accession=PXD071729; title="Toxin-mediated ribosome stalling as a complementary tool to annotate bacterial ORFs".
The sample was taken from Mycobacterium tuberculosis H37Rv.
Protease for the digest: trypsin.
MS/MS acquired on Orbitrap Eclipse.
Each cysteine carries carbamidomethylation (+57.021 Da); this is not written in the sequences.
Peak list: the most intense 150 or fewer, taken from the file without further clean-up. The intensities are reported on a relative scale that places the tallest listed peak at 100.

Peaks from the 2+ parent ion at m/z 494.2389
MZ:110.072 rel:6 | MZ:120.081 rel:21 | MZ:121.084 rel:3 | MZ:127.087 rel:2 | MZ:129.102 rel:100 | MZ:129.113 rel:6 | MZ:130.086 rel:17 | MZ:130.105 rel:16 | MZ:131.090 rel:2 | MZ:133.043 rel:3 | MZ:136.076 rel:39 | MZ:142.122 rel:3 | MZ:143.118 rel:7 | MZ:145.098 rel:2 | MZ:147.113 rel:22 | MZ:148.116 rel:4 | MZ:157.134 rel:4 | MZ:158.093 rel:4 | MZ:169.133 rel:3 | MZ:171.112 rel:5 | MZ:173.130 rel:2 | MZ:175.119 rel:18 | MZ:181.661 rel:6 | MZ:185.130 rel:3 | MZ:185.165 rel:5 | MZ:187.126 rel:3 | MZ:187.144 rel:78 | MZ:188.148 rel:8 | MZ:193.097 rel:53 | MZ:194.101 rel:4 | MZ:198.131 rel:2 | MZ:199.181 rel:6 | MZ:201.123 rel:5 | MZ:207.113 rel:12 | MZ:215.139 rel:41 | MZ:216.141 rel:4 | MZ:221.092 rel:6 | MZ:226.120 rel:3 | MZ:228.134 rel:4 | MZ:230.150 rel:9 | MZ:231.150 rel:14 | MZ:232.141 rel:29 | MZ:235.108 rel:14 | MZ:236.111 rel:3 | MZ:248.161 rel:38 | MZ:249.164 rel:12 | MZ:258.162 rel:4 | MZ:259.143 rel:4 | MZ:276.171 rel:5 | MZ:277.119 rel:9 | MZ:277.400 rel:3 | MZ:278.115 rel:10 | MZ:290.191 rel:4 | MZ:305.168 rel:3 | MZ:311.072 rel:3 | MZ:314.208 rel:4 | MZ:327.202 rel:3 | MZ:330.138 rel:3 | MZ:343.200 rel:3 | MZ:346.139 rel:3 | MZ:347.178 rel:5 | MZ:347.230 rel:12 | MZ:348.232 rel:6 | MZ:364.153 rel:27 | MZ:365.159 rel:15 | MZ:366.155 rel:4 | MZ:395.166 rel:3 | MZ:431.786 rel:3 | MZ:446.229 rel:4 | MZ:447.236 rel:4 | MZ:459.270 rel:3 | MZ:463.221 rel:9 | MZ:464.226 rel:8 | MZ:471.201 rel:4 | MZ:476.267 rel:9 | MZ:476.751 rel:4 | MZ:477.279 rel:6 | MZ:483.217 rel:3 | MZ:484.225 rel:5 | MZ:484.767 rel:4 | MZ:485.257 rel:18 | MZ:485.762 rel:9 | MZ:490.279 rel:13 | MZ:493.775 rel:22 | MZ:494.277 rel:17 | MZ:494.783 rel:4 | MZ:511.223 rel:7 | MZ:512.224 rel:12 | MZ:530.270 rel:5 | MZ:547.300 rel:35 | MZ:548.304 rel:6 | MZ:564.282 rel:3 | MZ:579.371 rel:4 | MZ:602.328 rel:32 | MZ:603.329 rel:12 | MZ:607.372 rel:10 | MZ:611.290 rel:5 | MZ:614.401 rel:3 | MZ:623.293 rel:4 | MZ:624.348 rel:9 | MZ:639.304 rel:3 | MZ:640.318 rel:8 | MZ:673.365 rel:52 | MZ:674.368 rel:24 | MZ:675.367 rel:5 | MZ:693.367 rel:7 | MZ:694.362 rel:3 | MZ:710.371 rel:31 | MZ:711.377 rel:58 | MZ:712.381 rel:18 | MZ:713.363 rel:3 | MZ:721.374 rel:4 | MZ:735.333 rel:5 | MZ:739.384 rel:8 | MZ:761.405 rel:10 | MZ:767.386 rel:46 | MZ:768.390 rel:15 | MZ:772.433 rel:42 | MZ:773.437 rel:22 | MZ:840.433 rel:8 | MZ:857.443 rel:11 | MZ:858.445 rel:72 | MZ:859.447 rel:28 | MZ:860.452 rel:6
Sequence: GYGYGPAFR
Confidence in the match: 99%
Alternatives: none in contention
Modified residues: none; Chemical formula: C47H62N12O12; Monoisotopic mass: 986.4610 Da; Mass error: +2.3 ppm; Share of listed intensity explained: 20%; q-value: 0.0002; Observed mass: 986.463 Da
Peak identities: 120.081 Imm-F, 121.084 Imm-F+i, 129.113 Imm-R, 136.076 Imm-Y, 158.093 y1-NH3, 175.119 y1, 193.097 a2, 194.101 a2+i, 221.092 b2, 226.120 internal-GPA, 278.115 b3, 490.279 y4, 530.270 y5-NH3, 547.300 y5, 548.304 y5+i, 710.371 y6, 767.386 y7, 768.390 y7+i
Probable co-eluting peptide: TLVAGVVDGR [z=2] - 215.139 b2, 232.141 y2, 314.208 b3, 602.328 y6, 673.365 y7, 772.433 y8